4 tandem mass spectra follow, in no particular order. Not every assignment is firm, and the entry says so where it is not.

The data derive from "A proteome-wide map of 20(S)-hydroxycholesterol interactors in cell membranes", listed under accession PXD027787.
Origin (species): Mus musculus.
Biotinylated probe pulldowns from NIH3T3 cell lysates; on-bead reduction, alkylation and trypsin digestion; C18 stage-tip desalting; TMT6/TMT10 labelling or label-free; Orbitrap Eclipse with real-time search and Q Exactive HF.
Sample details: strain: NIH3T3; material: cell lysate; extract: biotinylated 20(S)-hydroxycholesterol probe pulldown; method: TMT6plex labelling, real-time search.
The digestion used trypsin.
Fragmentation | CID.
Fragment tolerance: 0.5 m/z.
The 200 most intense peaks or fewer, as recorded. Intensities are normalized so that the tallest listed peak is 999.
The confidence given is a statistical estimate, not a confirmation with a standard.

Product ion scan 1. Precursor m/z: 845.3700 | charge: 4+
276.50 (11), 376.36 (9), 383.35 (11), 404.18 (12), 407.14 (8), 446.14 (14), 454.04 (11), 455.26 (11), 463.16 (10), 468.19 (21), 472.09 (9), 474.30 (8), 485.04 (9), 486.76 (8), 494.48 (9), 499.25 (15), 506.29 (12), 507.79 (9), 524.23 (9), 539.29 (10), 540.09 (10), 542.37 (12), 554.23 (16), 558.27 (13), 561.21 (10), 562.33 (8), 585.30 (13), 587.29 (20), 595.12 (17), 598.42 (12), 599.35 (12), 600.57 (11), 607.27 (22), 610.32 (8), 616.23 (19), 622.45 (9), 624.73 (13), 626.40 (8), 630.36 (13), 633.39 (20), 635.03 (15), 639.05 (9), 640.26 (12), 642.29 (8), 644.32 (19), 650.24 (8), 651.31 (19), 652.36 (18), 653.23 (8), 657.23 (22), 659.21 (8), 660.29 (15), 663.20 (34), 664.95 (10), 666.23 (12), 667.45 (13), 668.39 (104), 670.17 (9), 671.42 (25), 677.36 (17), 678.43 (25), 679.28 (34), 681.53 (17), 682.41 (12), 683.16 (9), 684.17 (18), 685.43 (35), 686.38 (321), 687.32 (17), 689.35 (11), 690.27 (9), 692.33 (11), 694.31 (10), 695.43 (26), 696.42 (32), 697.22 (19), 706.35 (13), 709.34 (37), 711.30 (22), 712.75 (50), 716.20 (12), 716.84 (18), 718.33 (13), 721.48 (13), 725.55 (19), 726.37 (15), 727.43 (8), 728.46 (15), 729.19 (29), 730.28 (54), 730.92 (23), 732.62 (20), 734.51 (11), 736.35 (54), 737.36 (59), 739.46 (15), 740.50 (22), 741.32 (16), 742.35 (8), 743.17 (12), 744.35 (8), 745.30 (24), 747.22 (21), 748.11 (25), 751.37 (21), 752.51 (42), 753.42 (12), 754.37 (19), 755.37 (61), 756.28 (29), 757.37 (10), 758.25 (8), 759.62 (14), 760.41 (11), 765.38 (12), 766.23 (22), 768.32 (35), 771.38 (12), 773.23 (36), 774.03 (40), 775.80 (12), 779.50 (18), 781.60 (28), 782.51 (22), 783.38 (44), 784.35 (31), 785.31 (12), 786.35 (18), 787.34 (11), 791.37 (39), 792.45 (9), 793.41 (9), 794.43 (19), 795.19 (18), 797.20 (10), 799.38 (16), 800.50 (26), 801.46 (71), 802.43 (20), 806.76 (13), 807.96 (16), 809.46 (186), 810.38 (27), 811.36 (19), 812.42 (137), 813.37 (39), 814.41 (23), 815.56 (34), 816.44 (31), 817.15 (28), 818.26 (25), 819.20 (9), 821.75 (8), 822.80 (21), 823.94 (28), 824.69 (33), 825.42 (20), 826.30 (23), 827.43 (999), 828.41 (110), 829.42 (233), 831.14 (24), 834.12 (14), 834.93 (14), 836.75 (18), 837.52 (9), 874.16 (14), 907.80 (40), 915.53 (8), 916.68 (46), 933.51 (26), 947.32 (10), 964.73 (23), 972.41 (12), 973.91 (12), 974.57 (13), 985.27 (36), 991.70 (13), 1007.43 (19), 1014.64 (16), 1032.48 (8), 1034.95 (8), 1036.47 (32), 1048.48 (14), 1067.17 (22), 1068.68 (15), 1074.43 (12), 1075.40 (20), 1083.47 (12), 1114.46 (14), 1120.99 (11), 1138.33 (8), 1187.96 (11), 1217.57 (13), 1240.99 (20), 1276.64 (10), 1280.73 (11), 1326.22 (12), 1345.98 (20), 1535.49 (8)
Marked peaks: -
Best match: none found
Measured neutral mass: 3377.451 Da

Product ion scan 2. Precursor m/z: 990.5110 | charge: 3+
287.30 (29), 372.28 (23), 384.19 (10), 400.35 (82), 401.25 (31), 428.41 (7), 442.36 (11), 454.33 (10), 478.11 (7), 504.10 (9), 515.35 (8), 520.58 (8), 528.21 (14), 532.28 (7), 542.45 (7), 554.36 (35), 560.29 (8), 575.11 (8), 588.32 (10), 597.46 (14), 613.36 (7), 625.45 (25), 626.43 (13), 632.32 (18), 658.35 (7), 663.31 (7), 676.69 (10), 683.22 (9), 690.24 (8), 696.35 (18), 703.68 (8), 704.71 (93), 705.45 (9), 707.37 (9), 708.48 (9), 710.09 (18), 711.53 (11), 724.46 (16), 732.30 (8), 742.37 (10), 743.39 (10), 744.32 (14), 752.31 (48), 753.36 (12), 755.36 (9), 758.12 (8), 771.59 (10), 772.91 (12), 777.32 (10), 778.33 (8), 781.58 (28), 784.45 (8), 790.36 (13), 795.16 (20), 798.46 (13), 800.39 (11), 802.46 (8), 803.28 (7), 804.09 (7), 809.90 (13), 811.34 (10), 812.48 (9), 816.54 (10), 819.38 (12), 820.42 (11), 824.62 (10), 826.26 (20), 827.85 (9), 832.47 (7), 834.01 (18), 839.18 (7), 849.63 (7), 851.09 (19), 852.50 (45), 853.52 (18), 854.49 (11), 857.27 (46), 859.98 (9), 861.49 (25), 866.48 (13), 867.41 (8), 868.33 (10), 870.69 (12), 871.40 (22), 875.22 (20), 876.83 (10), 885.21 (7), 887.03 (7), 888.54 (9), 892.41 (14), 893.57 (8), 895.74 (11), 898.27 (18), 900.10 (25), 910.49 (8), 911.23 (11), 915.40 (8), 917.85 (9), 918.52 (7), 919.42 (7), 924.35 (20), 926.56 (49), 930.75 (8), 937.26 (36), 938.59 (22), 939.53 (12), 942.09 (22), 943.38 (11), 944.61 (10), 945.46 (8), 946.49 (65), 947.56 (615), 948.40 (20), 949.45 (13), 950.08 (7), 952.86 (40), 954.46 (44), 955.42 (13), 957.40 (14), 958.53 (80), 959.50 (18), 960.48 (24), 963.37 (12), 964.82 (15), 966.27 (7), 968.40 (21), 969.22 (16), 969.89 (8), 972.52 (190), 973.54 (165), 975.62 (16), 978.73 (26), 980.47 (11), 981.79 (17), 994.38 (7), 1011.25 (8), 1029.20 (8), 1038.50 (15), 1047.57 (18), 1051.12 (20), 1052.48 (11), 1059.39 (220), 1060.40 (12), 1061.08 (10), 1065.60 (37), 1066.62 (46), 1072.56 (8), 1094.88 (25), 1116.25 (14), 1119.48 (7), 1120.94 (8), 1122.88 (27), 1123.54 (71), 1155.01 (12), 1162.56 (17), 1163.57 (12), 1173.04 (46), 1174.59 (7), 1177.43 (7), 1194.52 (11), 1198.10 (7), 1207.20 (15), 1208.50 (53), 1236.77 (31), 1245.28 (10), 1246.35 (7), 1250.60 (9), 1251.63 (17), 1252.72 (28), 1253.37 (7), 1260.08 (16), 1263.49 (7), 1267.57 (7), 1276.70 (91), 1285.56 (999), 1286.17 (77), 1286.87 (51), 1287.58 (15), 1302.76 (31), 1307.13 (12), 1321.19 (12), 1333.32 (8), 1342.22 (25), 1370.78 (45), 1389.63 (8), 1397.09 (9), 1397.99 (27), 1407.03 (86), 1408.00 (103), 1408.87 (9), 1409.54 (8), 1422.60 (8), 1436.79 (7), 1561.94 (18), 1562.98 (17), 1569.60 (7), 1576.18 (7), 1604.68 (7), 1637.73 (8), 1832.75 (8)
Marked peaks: 1065.60 = y13 | 1408.00 = y16 +RGE | 704.71 = y16++ | 1059.39 = y25++ | 1094.88 = y26++ +A | 857.27 = y31+++ | 287.30 = b1 +[TMT6plex]-G | 625.45 = b5 | 852.50 = b8 +VGA | 1302.76 = b14 | 952.86 = b20++ | 1397.99 = b32++ | 372.28 = a2 | 400.35 = y4 or b2 | 1285.56 = b29++ or y31++ | 626.43 = b5 13C | 853.52 = b8 13C | 1408.87 = y16 13C
Best match: [TMT6plex]-GIPGAVGAPGPAGASGDRGEAGAAGPSGPAGPR picked at isotope +1 99%
Mods: a TMT 6/10/11-plex tag on the N-terminus
Measured neutral mass: 2968.511 Da (M+1 peak)

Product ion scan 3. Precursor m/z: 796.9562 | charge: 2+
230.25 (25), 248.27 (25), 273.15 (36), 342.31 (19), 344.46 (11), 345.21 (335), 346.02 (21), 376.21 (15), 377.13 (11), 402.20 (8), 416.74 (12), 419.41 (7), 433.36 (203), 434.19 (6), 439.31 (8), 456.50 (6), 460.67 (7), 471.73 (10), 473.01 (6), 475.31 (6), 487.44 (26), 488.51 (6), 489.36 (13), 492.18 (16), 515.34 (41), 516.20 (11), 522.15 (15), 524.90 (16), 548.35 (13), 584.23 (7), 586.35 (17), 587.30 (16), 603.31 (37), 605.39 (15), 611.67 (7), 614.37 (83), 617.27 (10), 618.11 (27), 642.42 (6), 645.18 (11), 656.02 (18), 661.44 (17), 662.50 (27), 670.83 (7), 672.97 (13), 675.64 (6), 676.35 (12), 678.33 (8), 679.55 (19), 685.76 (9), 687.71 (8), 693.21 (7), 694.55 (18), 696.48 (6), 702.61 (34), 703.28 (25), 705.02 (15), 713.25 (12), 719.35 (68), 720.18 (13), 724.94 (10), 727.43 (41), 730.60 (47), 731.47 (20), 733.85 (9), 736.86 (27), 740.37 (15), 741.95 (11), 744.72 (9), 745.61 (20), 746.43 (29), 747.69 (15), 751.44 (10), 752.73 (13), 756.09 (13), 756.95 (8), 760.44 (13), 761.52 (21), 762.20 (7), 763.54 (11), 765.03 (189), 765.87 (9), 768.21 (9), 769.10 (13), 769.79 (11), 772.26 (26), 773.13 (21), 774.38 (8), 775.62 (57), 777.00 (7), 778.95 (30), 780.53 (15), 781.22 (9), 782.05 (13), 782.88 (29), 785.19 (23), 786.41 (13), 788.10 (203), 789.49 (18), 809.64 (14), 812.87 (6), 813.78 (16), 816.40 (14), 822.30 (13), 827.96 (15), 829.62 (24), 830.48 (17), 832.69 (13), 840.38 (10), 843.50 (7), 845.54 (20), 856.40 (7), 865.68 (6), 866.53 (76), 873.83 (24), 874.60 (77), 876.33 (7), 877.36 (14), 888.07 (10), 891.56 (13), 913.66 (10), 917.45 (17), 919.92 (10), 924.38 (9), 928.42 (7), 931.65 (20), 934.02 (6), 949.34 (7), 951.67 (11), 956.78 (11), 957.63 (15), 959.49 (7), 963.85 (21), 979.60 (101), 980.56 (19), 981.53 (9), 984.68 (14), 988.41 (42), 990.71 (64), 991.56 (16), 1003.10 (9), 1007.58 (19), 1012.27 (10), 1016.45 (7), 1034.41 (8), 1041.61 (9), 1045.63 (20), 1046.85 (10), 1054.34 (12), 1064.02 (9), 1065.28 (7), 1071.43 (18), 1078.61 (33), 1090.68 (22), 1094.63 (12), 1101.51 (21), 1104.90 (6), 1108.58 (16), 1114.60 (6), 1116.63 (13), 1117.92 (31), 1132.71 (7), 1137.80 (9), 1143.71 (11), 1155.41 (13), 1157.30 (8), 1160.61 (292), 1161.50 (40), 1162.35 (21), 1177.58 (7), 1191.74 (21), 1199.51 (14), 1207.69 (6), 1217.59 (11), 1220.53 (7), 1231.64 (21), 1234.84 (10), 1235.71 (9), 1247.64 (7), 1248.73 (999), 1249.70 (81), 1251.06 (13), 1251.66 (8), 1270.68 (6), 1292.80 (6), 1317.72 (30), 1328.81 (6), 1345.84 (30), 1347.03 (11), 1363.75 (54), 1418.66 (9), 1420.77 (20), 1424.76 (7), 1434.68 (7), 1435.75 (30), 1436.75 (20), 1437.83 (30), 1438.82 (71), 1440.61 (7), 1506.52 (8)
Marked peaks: 433.36 = y2 +GK[TMT6plex] | 662.50 = y4 +ND | 719.35 = y5 +G | 866.53 = y6 +F | 979.60 = y7 +L | 1078.61 = y8 +V | 1191.74 = y9 +L | 1248.73 = y10 +G | 345.21 = b1 +[TMT6plex]-N[Deamidated] | 515.34 = b3 +GL | 614.37 = b4 +V | 727.43 = b5 +L | 874.60 = b6 +F | 931.65 = b7 +G | 1045.63 = b8 +N | 1160.61 = b9 +D | 1231.64 = y10-NH3 | 487.44 = a3 | 788.10 = p-H2O++ | 434.19 = y2 13C | 516.20 = b3 13C | 720.18 = y5 13C | 980.56 = y7 13C | 1161.50 = b9 13C | 1249.70 = y10 13C
Best match: [TMT6plex]-N[Deamidated]GLVLFGNDGK[TMT6plex] 99%
Mods: a TMT 6/10/11-plex tag on the N-terminus, deamidation on N1 and a TMT 6/10/11-plex tag on K11
Measured neutral mass: 1591.898 Da

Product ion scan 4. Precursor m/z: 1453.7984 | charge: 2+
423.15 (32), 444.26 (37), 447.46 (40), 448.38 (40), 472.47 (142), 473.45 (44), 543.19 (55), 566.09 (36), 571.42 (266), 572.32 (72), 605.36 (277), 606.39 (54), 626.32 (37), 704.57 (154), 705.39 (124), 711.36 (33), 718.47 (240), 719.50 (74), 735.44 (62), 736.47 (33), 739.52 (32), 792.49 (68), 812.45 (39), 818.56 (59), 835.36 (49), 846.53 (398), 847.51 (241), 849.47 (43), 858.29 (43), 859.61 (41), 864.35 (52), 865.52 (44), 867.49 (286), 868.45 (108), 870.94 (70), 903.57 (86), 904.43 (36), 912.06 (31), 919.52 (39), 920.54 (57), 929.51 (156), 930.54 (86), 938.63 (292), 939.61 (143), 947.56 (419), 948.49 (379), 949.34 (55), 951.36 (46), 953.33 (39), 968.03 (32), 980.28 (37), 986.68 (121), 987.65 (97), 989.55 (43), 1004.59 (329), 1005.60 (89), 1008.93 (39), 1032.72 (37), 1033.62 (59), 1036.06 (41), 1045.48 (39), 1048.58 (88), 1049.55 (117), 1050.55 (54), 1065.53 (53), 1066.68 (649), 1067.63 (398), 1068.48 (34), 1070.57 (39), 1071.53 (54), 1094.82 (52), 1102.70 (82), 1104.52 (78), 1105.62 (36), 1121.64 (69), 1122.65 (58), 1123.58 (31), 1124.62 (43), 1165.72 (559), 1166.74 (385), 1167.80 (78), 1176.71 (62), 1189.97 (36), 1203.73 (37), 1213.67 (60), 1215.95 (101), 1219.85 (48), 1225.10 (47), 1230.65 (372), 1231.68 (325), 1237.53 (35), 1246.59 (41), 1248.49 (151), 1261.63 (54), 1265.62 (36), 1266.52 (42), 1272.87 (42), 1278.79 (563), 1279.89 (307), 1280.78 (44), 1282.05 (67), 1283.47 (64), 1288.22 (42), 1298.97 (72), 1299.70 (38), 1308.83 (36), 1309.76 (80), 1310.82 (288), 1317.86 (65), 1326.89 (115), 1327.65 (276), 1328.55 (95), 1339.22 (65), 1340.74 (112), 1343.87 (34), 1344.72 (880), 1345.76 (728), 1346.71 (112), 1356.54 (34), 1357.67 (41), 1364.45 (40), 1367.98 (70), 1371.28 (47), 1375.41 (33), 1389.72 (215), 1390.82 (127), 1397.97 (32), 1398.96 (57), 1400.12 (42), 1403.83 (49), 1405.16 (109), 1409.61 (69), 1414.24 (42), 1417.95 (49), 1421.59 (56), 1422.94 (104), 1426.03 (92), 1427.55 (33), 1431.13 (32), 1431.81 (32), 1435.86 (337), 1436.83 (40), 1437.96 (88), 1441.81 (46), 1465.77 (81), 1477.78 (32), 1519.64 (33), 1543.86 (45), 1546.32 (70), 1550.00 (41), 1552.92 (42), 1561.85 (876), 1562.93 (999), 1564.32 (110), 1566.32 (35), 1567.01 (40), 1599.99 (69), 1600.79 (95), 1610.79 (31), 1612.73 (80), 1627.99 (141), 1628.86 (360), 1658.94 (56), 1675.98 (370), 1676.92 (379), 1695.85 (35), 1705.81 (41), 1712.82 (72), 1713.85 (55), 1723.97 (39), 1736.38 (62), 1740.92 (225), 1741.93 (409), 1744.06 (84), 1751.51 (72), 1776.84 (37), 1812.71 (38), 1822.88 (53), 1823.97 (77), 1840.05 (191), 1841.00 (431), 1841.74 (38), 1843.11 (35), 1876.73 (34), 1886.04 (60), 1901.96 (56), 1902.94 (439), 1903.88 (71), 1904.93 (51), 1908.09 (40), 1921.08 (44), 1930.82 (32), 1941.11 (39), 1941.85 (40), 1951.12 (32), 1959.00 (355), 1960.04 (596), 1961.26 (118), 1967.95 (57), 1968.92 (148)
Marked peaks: 447.46 = y2 +AK[TMT6plex] | 605.36 = y4 +SA | 704.57 = y5 +V | 867.49 = y6 +Y | 938.63 = y7 +A | 1066.68 = y8 +Q | 1165.72 = y9 +V | 1278.79 = y10 +L | 1561.85 = y12 +PW | 1675.98 = y13 +N | 1901.96 = y15 +PE | 1959.00 = y16 +G | 472.47 = b2 +[TMT6plex]-EL | 571.42 = b3 +V | 718.47 = b4 +F | 846.53 = b5 +Q | 947.56 = b6 +T | 1004.59 = b7 +G | 1230.65 = b9 +PE | 1344.72 = b10 +N | 1441.81 = b11 +P | 1627.99 = b12 +W | 1740.92 = b13 +L | 1840.05 = b14 +V | 920.54 = y7-H2O | 1048.58 = y8-H2O | 1049.55 = y8-NH3 | 1543.86 = y12-H2O | 1658.94 = y13-NH3 | 1941.11 = y16-H2O | 929.51 = b6-H2O | 986.68 = b7-H2O | 1213.67 = b9-NH3 | 1327.65 = b10-NH3 | 1610.79 = b12-NH3 | 1723.97 = b13-NH3 | 1951.12 = b15-NH3 | 444.26 = a2 | 818.56 = a5 | 919.52 = a6 | 473.45 = b2 13C | 572.32 = b3 13C | 606.39 = y4 13C | 719.50 = b4 13C | 847.51 = b5 13C | 868.45 = y6 13C | 939.61 = y7 13C | 1005.60 = b7 13C | 1050.55 = y8-NH3 13C | 1067.63 = y8 13C | 1166.74 = y9 13C | 1231.68 = b9 13C | 1279.89 = y10 13C | 1328.55 = b10-NH3 13C | 1345.76 = b10 13C | 1562.93 = y12 13C | 1676.92 = y13 13C
Best match: [TMT6plex]-ELVFQTGPENPWLVQAYVSAAK[TMT6plex] picked at isotope +1 95%
Mods: a TMT 6/10/11-plex tag on the N-terminus and a TMT 6/10/11-plex tag on K22
Measured neutral mass: 2905.582 Da (M+1 peak)